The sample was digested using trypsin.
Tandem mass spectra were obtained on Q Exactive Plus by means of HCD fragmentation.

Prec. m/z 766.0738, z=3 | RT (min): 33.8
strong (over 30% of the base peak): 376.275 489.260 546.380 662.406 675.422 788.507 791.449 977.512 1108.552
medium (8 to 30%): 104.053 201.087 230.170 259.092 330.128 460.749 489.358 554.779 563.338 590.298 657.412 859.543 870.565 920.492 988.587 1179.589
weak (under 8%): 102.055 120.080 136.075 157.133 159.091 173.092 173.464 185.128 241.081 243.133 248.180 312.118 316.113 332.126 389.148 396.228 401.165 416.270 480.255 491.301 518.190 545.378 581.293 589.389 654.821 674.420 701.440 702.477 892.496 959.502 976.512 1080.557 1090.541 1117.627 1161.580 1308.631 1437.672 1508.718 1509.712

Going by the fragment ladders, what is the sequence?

With a charge of 3+, the precursor at m/z 766.0738 amounts to 2295.200 Da as a neutral molecule.

Here is the y series, read from the C-terminus and starting from water plus a proton (19.018):
y1 376.275: +357.257 = K(+229.16)
y2 489.358: +113.083 = L/I
y3 546.380: +57.022 = G
y4 675.422: +129.042 = E
y5 788.507: +113.085 = L/I
y6 859.543: +71.036 = A
y7 988.587: +129.044 = E
y8 1117.627: +129.040 = E
How far from the last y ion to MH+? 1178.58 = a stretch of undetermined residues

b ladder (N-terminus first), start = proton (1.007):
b2 416.270: +415.263 = tentatively S + V, after taking off the terminal +229.16, order unknown
b3 563.338: +147.068 = F
b4 662.406: +99.068 = V
b5 791.449: +129.043 = E
b6 920.492: +129.043 = E
b7 977.512: +57.020 = G
b8 1108.552: +131.040 = M
b9 1179.589: +71.037 = A
b10 1308.631: +129.042 = E
b11 1437.672: +129.041 = E
b12 1508.718: +71.046 = A

These steps get as far as (415.263 Da)FVEEGMAEEALEGLK[+229.1629], leaving the gaps open. L stands for leucine or isoleucine, which have the same mass.

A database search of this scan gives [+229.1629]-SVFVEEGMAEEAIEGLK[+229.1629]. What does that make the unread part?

415.263 Da is [+229.1629]-SV, whose residues add up to 415.263.
Calculated mass 2295.207 Da; observed 2295.200 Da.

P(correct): 99%
Annotation: 102.055 imm E, 104.053 imm M, 120.080 imm F, 157.133 int AI-CO, 173.092 int AE-CO, 185.128 int AI, 201.087 int AE, 230.170 cleaved tag, 241.081 int EE-H2O, 243.133 int IE, 259.092 int EE, 312.118 int AEE-H2O, 316.113 int EEG, 330.128 int AEE, 332.126 int MAE, 376.275 y1, 389.148 int EGMA, 401.165 int AEEA, 416.270 b2, 489.358 y2, 546.380 y3, 563.338 b3, 657.412 y4-H2O, 662.406 b4, 675.422 y4, 788.507 y5, 791.449 b5, 859.543 y6, 892.496 a6, 920.492 b6, 959.502 b7-H2O, 977.512 b7, 988.587 y7, 1080.557 a8, 1090.541 b8-H2O, 1108.552 b8, 1117.627 y8, 1161.580 b9-H2O, 1179.589 b9, 1308.631 b10, 1437.672 b11, 1508.718 b12, 1509.712 b12 isotope